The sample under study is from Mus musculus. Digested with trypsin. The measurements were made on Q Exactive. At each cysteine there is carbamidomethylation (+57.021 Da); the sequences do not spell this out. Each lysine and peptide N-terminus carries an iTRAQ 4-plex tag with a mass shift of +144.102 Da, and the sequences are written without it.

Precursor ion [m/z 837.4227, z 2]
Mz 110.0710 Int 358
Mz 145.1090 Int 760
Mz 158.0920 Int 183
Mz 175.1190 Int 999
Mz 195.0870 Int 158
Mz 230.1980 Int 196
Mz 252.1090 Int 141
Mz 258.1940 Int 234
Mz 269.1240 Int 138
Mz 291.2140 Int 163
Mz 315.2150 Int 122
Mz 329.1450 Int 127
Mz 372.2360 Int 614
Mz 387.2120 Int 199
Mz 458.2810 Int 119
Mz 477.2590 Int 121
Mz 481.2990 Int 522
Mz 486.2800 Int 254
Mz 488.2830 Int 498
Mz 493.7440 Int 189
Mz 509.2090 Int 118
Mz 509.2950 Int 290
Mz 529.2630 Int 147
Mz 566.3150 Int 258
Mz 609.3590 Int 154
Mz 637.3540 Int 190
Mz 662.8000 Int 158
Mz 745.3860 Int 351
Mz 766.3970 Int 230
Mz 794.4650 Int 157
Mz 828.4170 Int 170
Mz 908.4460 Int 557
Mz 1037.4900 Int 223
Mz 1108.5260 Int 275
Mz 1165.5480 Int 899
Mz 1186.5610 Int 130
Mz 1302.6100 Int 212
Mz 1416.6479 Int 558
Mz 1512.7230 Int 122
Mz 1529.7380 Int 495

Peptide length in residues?
The peptide has 15 residues.

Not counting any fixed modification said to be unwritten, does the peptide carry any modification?
No modification to report.

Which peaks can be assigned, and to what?
imm(H) = 110.0710, intact tag = 145.1090, y1-NH3 = 158.0920, y1 = 175.1190, int(GH) = 195.0870, a1 = 230.1980, int(GGH) = 252.1090, b1 = 258.1940, b2 = 315.2150, int(GAEA) = 329.1450, b3 = 372.2360, a4 = 481.2990, y4 = 488.2830, b9 2+ = 493.7440, b4 = 509.2950, b10 2+ = 529.2630, b5 = 566.3150, a6 = 609.3590, b6 = 637.3540, y7 = 745.3860, b7 = 766.3970, precursor-H2O 2+ = 828.4170, y8 = 908.4460, y9 = 1037.4900, y10 = 1108.5260, y11 = 1165.5480, b11 = 1186.5610, y12 = 1302.6100, y14 = 1416.6479

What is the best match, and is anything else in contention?
IGGHGAEYGAEALER, 0.99

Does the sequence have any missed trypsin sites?
None present.

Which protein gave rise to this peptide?
Hemoglobin subunit alpha (Hba, P01942), residues 18 to 32; number of other genes with the same peptide: 6.